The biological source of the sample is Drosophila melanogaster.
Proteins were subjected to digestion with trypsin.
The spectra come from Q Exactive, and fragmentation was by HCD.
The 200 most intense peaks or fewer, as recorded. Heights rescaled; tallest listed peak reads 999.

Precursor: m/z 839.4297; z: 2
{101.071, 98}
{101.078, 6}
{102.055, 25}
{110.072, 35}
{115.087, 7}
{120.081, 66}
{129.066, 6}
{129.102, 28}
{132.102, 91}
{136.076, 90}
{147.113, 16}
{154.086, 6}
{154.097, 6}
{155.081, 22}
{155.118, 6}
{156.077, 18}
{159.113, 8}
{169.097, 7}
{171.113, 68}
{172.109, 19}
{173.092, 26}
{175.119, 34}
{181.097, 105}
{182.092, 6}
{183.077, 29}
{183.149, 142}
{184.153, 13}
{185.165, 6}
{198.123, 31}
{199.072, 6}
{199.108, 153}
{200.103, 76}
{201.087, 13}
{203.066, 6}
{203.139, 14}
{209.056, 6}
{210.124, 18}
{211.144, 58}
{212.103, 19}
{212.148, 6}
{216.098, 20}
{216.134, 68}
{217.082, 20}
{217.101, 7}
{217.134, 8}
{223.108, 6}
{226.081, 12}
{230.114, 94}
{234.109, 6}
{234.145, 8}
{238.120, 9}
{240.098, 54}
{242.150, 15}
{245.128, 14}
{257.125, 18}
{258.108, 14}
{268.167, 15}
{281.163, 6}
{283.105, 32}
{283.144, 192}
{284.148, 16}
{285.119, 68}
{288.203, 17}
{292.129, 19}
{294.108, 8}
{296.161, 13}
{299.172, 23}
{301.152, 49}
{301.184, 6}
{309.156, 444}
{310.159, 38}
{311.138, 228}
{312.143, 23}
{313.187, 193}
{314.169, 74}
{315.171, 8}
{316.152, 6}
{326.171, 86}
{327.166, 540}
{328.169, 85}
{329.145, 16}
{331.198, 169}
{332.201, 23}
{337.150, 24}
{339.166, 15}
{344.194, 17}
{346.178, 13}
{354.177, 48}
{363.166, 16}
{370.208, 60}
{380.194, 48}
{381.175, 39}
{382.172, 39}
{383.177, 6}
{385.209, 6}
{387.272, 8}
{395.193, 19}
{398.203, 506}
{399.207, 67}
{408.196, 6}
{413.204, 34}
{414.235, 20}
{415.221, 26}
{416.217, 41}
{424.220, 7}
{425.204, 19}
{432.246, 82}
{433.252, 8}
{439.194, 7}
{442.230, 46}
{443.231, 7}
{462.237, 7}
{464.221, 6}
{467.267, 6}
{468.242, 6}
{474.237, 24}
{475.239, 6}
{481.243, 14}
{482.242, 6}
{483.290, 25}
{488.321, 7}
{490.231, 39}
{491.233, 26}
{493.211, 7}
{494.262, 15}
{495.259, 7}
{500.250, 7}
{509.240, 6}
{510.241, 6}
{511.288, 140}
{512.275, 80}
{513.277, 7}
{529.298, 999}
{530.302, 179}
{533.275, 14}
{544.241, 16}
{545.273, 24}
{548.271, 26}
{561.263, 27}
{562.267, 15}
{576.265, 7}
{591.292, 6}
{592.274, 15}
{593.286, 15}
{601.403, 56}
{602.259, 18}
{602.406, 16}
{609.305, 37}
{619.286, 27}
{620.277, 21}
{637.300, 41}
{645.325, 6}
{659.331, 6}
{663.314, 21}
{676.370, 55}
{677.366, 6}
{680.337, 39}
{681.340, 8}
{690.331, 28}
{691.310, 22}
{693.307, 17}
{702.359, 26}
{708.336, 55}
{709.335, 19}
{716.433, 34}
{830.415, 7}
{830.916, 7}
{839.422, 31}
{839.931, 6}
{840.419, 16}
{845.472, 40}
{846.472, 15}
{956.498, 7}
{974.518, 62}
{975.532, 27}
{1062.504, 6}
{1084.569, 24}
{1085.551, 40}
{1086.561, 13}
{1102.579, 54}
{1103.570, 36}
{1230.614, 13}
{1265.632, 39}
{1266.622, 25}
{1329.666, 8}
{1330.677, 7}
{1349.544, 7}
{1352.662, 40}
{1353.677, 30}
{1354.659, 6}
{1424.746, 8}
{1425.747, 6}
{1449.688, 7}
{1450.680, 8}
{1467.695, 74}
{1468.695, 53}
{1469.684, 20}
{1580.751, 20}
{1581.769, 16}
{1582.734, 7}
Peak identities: 175.119 is y(1) +R, 288.203 is y(2) +L, 387.272 is y(3) +V, 488.321 is y(4) +T, 601.403 is y(5) +L, 716.433 is y(6) +D, 845.472 is y(7) +E, 974.518 is y(8) +E, 1102.579 is y(9) +Q, 1265.632 is y(10) +Y, 1352.662 is y(11) +S, 1467.695 is y(12) +D, 211.144 is b(2) +PL, 326.171 is b(3) +D, 413.204 is b(4) +S, 576.265 is b(5) +Y, 414.235 is y(7)-H2O 2+, 956.498 is y(8)-H2O, 1084.569 is y(9)-H2O, 1085.551 is y(9)-NH3, 1449.688 is y(12)-H2O, 1450.680 is y(12)-NH3, 395.193 is b(4)-H2O, 183.149 is a(2), 385.209 is a(4), 548.271 is a(5), 830.415 is precursor-H2O 2+, 839.422 is precursor 2+, 101.071 is imm. Q, 102.055 is imm. E, 136.076 is imm. Y, 184.153 is a(2) isotope, 212.148 is b(2) isotope, 602.406 is y(5) isotope, 830.916 is precursor-H2O 2+ isotope, 839.931 is precursor 2+ isotope, 846.472 is y(7) isotope, 1086.561 is y(9)-NH3 isotope, 1468.695 is y(12) isotope
Best match: PLDSYQEEDLTVLR
Conf.: 0.90
Other contenders: n/a
Modified residues: none | Chemical formula: C73H116N18O27 | Precursor error: +11.4 ppm | Share of listed intensity explained: 16% | Backbone bonds with an ion: 12 of 13 | Measured neutral mass: 1676.845 Da | Stretches of unproven order: P1-L2